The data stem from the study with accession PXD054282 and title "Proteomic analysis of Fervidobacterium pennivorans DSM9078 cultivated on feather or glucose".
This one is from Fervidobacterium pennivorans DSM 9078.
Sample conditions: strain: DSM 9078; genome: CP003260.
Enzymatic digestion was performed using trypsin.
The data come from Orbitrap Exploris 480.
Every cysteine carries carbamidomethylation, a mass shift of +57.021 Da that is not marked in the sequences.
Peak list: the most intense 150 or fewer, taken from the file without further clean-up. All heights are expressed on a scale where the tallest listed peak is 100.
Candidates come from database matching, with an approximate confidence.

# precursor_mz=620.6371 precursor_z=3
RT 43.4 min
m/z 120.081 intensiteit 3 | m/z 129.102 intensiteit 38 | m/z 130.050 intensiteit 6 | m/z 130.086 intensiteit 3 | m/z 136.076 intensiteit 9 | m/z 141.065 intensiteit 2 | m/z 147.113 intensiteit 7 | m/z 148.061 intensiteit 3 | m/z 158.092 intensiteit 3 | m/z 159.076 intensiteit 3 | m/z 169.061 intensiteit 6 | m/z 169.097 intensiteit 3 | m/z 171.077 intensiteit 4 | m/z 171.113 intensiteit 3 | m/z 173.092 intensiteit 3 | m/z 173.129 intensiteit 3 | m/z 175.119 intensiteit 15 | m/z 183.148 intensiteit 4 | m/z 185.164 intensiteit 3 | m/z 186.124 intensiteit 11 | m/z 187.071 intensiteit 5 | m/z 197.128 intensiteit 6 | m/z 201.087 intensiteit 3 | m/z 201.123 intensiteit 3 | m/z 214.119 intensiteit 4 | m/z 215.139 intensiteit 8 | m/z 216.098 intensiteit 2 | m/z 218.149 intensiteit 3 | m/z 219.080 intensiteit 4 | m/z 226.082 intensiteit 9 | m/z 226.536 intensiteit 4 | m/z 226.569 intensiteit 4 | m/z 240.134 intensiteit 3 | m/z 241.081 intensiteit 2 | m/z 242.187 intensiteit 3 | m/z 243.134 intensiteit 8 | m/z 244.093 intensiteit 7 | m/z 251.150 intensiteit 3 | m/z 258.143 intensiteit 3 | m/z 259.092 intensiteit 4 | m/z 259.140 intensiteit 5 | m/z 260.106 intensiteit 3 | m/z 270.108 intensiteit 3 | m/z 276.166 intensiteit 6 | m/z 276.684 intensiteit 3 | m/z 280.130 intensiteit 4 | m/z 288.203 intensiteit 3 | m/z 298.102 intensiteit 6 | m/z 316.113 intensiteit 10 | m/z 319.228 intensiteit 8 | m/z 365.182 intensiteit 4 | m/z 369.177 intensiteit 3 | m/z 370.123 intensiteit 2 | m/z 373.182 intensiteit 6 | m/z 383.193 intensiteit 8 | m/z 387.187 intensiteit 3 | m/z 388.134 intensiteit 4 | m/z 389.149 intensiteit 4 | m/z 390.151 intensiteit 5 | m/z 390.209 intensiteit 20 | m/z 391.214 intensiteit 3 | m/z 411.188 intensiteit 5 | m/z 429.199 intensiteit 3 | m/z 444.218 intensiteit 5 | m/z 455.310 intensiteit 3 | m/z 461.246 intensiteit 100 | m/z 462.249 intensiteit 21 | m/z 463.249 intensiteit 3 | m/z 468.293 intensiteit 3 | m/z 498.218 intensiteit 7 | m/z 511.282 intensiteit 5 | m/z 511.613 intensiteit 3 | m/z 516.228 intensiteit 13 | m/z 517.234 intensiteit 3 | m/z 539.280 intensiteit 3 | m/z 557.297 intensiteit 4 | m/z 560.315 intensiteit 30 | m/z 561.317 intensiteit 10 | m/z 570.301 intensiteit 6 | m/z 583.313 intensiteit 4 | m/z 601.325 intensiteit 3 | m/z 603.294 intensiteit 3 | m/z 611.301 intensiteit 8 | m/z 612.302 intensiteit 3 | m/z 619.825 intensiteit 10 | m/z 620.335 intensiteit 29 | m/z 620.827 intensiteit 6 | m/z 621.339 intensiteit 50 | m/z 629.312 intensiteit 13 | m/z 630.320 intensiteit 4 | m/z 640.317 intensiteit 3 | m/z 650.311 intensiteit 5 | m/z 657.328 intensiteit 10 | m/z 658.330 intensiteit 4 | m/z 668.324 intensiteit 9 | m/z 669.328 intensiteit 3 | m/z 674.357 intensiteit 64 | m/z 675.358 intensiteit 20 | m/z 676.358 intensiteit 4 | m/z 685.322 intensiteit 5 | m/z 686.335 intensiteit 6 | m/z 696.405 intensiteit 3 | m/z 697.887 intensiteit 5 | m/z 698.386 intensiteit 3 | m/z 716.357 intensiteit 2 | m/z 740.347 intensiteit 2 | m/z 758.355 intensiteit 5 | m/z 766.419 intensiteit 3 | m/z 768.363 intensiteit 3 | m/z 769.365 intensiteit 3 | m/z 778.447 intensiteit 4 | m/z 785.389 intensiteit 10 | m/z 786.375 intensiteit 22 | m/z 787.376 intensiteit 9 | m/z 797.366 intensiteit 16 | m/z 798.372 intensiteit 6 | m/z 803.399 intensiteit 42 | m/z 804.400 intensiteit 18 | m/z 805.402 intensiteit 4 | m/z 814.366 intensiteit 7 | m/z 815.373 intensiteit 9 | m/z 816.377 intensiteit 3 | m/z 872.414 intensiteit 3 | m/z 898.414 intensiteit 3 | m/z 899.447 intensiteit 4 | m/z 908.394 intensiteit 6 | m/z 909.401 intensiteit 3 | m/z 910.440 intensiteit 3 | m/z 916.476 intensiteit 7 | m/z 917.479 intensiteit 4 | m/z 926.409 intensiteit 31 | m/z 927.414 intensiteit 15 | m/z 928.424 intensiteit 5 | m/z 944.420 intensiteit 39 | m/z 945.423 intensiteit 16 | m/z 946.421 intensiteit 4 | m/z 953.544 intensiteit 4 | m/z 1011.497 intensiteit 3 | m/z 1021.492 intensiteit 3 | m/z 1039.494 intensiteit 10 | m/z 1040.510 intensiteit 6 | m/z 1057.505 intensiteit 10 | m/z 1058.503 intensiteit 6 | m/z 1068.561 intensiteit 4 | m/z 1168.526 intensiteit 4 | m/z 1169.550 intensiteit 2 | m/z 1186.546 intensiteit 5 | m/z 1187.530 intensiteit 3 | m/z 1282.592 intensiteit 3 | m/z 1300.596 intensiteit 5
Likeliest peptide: EGEIKEEEIENVANTR, probability 99%
Modified residues: none | Formula: C76H126N22O32 | Monoisotopic mass: 1858.8908 Da | Precursor error: -0.7 ppm | Intensity explained: 65% | Backbone bonds with an ion: 14 of 15 | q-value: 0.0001 | Organism: Fervidobacterium pennivorans | Order not shown by the fragments: E1-G2
Fragment annotation: 158.092 y1-NH3, 159.076 a2, 169.061 b2-H2O, 171.113 internal VA, 175.119 y1, 186.124 internal NV-CO, 187.071 b2, 214.119 internal NV, 215.139 internal EI-CO, 216.098 internal NT, 226.082 internal EN-H2O, 240.134 internal KE-H2O, 241.081 internal EE-H2O, 242.187 internal IK, 243.134 internal EI, 244.093 internal EN, 258.143 internal KE, 259.092 internal EE, 259.140 y2-NH3, 276.166 y2, 298.102 b3-H2O, 316.113 b3, 369.177 internal KEE-H2O, 370.123 internal EEE-H2O, 373.182 y3-NH3, 387.187 internal KEE, 388.134 internal EEE, 390.209 y3, 391.214 y3 M+1, 411.188 b4-H2O, 429.199 b4, 444.218 y4-NH3, 461.246 y4, 462.249 y4 M+1, 463.249 y4 M+2, 516.228 internal KEEE, 517.234 internal KEEE M+1, 539.280 b5-H2O, 557.297 b5, 560.315 y5, 561.317 y5 M+1, 657.328 y6-NH3, 658.330 y6-NH3 M+1, 668.324 b6-H2O, 669.328 b6-H2O M+1, 674.357 y6, 675.358 y6 M+1, 676.358 y6 M+2, 686.335 b6, 716.357 y12^2+, 785.389 y7-H2O, 786.375 y7-NH3, 787.376 y7-NH3 M+1, 797.366 b7-H2O, 798.372 b7-H2O M+1, 803.399 y7, 804.400 y7 M+1, 805.402 y7 M+2, 815.373 b7, 816.377 b7 M+1, 916.476 y8, 917.479 y8 M+1, 926.409 b8-H2O, 927.414 b8-H2O M+1, 928.424 b8-H2O M+2, 944.420 b8, 945.423 b8 M+1, 946.421 b8 M+2, 1039.494 b9-H2O, 1057.505 b9, 1058.503 b9 M+1, 1168.526 b10-H2O, 1186.546 b10, 1300.596 b11